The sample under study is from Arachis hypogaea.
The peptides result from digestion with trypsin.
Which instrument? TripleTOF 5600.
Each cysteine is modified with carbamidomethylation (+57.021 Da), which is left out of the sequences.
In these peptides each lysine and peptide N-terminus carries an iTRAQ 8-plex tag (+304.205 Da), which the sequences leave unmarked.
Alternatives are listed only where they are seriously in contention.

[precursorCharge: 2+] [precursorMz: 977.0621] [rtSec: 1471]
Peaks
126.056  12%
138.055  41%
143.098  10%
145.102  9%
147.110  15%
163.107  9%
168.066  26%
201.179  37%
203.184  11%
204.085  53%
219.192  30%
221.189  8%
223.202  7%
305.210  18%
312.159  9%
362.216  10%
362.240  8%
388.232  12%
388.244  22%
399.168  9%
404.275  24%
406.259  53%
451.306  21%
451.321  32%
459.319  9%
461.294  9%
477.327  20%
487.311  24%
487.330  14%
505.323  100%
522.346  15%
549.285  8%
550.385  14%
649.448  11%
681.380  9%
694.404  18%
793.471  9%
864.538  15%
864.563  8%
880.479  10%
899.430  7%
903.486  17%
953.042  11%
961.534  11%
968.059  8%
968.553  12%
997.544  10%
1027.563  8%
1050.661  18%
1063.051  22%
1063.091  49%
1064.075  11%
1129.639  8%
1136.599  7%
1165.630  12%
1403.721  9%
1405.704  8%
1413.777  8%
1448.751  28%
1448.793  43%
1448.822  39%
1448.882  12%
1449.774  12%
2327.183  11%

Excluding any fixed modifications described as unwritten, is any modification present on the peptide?
Yes. To report: deamidation on N5.

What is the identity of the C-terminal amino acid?
Lysine [K].

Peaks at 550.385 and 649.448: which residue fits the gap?
The residue mass of valine (V) is 99.068, which matches the gap of 99.063.

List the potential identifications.
TVPWN[+0.9840]SVSGAVVK
Match confidence: good
Runners-up: none close

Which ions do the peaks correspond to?
y1 451.321 | y2 550.385 | y3 649.448 | y6 864.538 | y8 1050.661 | y11 1448.793 | b1 406.259 | b2 505.323 | b5 903.486 | b11 1403.721 | b2-H2O 487.311 | a2 477.327 | prec-H2O 2+ 968.059 | prec-NH3 2+ 968.553 | whole tag 305.210

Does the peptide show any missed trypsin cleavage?
Count: 0.

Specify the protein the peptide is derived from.
Galactose-binding lectin (P02872), residues 173 to 185 (shared; other genes: 5).

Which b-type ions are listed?
b1, b2, b5 and b11.